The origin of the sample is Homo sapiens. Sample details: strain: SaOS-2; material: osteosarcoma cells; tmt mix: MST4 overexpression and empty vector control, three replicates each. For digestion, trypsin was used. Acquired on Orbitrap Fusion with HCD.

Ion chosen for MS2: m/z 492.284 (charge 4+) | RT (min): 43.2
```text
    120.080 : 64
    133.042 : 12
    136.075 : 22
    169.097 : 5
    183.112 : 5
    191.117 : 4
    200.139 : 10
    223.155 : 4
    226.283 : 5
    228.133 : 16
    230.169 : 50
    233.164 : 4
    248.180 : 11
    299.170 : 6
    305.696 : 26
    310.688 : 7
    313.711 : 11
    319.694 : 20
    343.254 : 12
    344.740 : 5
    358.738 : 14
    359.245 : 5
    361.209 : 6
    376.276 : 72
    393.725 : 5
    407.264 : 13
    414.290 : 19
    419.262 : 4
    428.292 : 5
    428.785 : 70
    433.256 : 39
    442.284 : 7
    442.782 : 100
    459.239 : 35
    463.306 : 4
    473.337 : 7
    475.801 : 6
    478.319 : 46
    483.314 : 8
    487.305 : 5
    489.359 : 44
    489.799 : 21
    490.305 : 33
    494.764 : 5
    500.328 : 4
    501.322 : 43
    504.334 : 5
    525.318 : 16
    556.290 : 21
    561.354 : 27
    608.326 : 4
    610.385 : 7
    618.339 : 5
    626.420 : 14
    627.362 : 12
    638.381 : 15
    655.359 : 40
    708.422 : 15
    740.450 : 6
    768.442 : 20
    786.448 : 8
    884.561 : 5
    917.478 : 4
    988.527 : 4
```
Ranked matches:
1) [TMT6plex]-LASHLNLAMC[Carbamidomethyl]HLK[TMT6plex] [near certain, 99%]
Molecular formula: C81[13C]8H150N22[15N]2O21S2
Theoretical neutral mass: 1965.1058 Da
From protein: Peptidyl-prolyl cis-trans isomerase FKBP4 (FKBP4, Q02790)
Organism: Homo sapiens
Residues whose order the peaks leave open: none
Marked peaks:
```text
    120.080 : 64 <n/a>
    133.042 : 12 <immonium C(cam)>
    136.075 : 22 <n/a>
    169.097 : 5 <n/a>
    183.112 : 5 <n/a>
    191.117 : 4 <n/a>
    200.139 : 10 <n/a>
    223.155 : 4 <n/a>
    226.283 : 5 <n/a>
    228.133 : 16 <n/a>
    230.169 : 50 <whole tag>
    233.164 : 4 <n/a>
    248.180 : 11 <n/a>
    299.170 : 6 <int. NLA>
    305.696 : 26 <n/a>
    310.688 : 7 <b4-H2O++>
    313.711 : 11 <y3++>
    319.694 : 20 <b4++>
    343.254 : 12 <b1>
    344.740 : 5 <n/a>
    358.738 : 14 <n/a>
    359.245 : 5 <y1-NH3>
    361.209 : 6 <n/a>
    376.276 : 72 <y1>
    393.725 : 5 <y4++>
    407.264 : 13 <n/a>
    414.290 : 19 <b2>
    419.262 : 4 <n/a>
    428.292 : 5 <n/a>
    428.785 : 70 <n/a>
    433.256 : 39 <b6++>
    442.284 : 7 <n/a>
    442.782 : 100 <n/a>
    459.239 : 35 <n/a>
    463.306 : 4 <n/a>
    473.337 : 7 <n/a>
    475.801 : 6 <n/a>
    478.319 : 46 <n/a>
    483.314 : 8 <b3-H2O>
    487.305 : 5 <n/a>
    489.359 : 44 <y2>
    489.799 : 21 <b7++>
    490.305 : 33 <n/a>
    494.764 : 5 <y6++>
    500.328 : 4 <n/a>
    501.322 : 43 <b3>
    504.334 : 5 <n/a>
    525.318 : 16 <b8++>
    556.290 : 21 <n/a>
    561.354 : 27 <n/a>
    608.326 : 4 <y8++>
    610.385 : 7 <a4>
    618.339 : 5 <n/a>
    626.420 : 14 <y3>
    627.362 : 12 <n/a>
    638.381 : 15 <b4>
    655.359 : 40 <n/a>
    708.422 : 15 <n/a>
    740.450 : 6 <n/a>
    768.442 : 20 <y4-H2O>
    786.448 : 8 <y4>
    884.561 : 5 <n/a>
    917.478 : 4 <y5>
    988.527 : 4 <y6>
```